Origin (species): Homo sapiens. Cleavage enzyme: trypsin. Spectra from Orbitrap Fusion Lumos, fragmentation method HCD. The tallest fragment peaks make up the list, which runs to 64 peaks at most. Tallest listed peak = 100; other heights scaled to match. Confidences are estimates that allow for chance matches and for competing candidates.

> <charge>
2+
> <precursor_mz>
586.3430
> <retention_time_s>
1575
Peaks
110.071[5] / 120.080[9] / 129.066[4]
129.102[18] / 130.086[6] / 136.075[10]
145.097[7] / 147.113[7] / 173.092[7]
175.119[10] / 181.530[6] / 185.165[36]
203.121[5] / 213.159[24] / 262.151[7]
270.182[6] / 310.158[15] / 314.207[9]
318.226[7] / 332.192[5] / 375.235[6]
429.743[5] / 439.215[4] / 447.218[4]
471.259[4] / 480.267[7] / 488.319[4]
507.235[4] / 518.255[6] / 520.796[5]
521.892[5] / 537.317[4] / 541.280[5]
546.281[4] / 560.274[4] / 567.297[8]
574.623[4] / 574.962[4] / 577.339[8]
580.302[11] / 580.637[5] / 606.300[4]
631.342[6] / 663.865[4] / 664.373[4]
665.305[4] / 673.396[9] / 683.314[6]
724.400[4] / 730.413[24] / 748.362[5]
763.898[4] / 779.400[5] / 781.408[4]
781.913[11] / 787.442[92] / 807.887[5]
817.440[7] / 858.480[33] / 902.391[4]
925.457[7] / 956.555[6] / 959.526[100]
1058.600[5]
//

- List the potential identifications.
  1. LVTAGGGQILSR - very high, 99%

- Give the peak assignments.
  * 959.526 = y10
* 787.442 = y8
* 185.165 = a2
* 858.480 = y9
* 730.413 = y7
* 213.159 = b2
* 175.119 = y1
* 314.207 = b3
* 673.396 = y6
* 577.339 = precursor-18^2
* 480.267 = y10^2
* 145.097 = internal TA-28
* 173.092 = internal TA
* 262.151 = y2
* 375.235 = y3
* 1058.600 = y11
* 429.743 = y9^2
* 520.796 = y11-18^2
* 471.259 = y10-18^2
* 129.066 = internal AG
* 488.319 = y4

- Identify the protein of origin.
  BRCA1-associated RING domain protein 1 (BARD1, Q99728), residues 694 to 705.

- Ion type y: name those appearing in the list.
  y1, y2, y3, y4, y6, y7, y8, y9, y10 and y11.